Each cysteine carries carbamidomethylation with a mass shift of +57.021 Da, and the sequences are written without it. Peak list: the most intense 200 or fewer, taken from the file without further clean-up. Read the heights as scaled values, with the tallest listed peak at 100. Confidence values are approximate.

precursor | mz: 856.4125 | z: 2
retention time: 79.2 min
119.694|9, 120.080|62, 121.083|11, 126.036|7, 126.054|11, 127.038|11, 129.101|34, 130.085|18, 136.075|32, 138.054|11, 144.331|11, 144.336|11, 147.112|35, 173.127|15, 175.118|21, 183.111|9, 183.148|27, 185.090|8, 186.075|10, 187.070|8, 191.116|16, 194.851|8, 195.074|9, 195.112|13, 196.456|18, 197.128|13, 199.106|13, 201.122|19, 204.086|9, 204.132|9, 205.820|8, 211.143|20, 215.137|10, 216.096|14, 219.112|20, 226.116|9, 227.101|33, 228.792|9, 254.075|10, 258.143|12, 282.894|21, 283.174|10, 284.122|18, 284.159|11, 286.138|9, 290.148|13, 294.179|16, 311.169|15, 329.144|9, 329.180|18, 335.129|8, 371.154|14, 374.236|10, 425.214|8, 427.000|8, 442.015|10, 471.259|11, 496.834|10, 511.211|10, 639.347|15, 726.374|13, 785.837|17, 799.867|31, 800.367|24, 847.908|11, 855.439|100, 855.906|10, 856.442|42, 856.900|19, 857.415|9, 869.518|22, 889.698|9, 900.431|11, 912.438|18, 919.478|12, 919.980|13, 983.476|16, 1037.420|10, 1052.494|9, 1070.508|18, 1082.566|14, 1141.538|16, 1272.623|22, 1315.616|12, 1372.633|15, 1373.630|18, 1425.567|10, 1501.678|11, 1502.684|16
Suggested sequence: LPEGSSASAGESPTFFK - confident, 99%
Precursor error: +0.2 ppm
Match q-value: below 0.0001
Source protein: Tyrosyl-DNA phosphodiesterase 1 (TDP1, A0A671Y7V7)
Measured neutral mass: 1710.810 Da
Residues whose order the peaks leave open: G10-E11, P13-F15
Ion assignments: {"120.08": "F immonium", "121.08": "F immonium iso1", "129.10": "y1-H2O", "130.09": "y1-NH3", "147.11": "y1", "183.15": "a2", "211.14": "b2", "216.10": "internal SAG", "284.12": "internal PEG", "286.14": "internal SPT", "294.18": "y2", "371.15": "internal PEGS", "639.35": "y5", "726.37": "y6", "799.87": "y16++", "800.37": "y16++ iso1", "912.44": "y8", "983.48": "y9", "1052.49": "y10-H2O", "1070.51": "y10", "1141.54": "y11", "1315.62": "y13", "1372.63": "y14", "1373.63": "y14 iso1", "1501.68": "y15", "1502.68": "y15 iso1"}

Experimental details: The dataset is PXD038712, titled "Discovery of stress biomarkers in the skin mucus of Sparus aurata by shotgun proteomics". Species: Sparus aurata. Recorded for this sample: material: skin mucus; treatment: hypoxia. Proteolysis was carried out with trypsin. Note that the instrument was Q Exactive.